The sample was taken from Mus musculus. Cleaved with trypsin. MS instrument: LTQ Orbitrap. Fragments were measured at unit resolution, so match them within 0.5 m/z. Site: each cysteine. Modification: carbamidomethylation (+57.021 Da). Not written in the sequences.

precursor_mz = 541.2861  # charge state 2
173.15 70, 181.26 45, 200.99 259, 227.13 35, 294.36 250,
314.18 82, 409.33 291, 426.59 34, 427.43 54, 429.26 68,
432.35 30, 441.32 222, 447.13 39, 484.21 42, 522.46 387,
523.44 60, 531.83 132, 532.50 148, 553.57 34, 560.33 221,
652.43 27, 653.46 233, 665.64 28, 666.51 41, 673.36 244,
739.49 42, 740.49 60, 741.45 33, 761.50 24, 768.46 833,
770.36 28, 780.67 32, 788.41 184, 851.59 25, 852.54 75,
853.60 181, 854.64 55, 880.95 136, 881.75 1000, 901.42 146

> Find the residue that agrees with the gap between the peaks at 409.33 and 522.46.
That is a gap of 113.13, so it matches leucine or isoleucine (L/I) (residue mass 113.08).

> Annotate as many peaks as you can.
181.26 [y1 +R(+6.02)], 294.36 [y2 +I], 409.33 [y3 +D], 522.46 [y4 +L], 653.46 [y5 +M], 768.46 [y6 +D], 881.75 [y7 +I], 441.32 [y7(2+)], 200.99 [b2 +AE], 314.18 [b3 +I], 429.26 [b4 +D], 560.33 [b5 +M], 673.36 [b6 +L], 788.41 [b7 +D], 901.42 [b8 +I], 432.35 [y7-H2O(2+)], 770.36 [b7-H2O], 173.15 [a2], 532.50 [precursor-H2O(2+)], 523.44 [y4 13C]

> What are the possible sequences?
AEIDMLDIR(+6.02)
ID confidence: confident

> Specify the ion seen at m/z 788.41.
Assignment for m/z 788.41: b7, i.e. the first 7 residues (AEIDMLD), charge 1+.

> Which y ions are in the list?
y1, y2, y3, y4, y5, y6 and y7.